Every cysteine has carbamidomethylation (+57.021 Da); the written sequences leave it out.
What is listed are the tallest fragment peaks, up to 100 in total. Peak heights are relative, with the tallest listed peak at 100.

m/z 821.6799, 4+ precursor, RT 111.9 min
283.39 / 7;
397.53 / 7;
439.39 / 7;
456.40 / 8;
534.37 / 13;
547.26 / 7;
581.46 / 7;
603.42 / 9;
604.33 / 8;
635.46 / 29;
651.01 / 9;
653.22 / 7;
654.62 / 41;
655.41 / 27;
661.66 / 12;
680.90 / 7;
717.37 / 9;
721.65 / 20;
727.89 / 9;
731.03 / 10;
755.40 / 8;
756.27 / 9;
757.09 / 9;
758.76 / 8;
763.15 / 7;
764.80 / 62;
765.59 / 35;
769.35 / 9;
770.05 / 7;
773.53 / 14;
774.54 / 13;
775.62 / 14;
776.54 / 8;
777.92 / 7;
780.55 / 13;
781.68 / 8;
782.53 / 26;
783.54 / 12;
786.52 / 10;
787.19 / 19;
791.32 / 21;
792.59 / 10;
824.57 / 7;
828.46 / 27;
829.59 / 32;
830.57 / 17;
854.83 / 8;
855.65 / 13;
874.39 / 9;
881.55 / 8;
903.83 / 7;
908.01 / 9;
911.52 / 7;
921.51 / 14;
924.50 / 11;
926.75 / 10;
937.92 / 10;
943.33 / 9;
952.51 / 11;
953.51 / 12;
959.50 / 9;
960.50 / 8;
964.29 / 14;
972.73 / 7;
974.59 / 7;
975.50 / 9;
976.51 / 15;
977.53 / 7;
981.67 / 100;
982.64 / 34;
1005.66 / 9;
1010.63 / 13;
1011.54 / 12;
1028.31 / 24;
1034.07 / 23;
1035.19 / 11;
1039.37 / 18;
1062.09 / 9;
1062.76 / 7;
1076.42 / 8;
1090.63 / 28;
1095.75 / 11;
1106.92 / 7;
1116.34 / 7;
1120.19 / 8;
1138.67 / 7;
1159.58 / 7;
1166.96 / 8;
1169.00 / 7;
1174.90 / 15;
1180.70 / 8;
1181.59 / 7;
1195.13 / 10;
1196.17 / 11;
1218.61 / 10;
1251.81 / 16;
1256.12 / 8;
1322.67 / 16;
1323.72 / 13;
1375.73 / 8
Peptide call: AISK(+8)DHLYGTLDPNTR(+10)EWTDGLFTHVLR(+10) 0.99
Modifications: a heavy SILAC label on K4, a heavy SILAC label on R16 and a heavy SILAC label on R28
Elemental formula: C128[13C]18H223N31[15N]10O44
Monoisotopic mass: 3282.6780 Da
Error: +3.8 ppm
Explained intensity: 38%
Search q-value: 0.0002
Protein: Cytoplasmic dynein 1 heavy chain 1 (DYNC1H1, Q14204)
Protein's organism: Homo sapiens
Measured neutral mass: 3282.690 Da
Order taken from the database: A1-L7, P13-D20, V26-R28
Annotated peaks: y3 397.53, y4 534.37, y5 635.46, y6 782.53, y8 952.51, y16++ 981.67, y16+++ 654.62, y17++ 1039.37, y18++ 1095.75, y18+++ 731.03, y19+++ 764.80, y20++ 1174.90, y21++ 1256.12, b7 773.53, b12 1322.67, b20++ 1166.96, b21++ 1195.13, b22++ 1251.81, b24++ 1375.73, y16-H2O++ 972.73, b7-H2O 755.40, b9-H2O 975.50, b9-NH3 976.51, y26+++ or b27+++ 1034.07, y6 isotope 783.54, b9-NH3 isotope 977.53, b12 isotope 1323.72

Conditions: Sample from Homo sapiens. Conditions of this sample: strain: RPE-1; material: cell lysate; extract: GFP nanotrap immunoprecipitation; silac channels: GFP (light), GFP-SNX3 (medium), GFP-SNX12 (heavy). Proteolytic enzyme: trypsin. The mass spectrometer used was LTQ Orbitrap Velos, with CID as the fragmentation method. Fragment masses are of low resolution, good to about 0.5 m/z.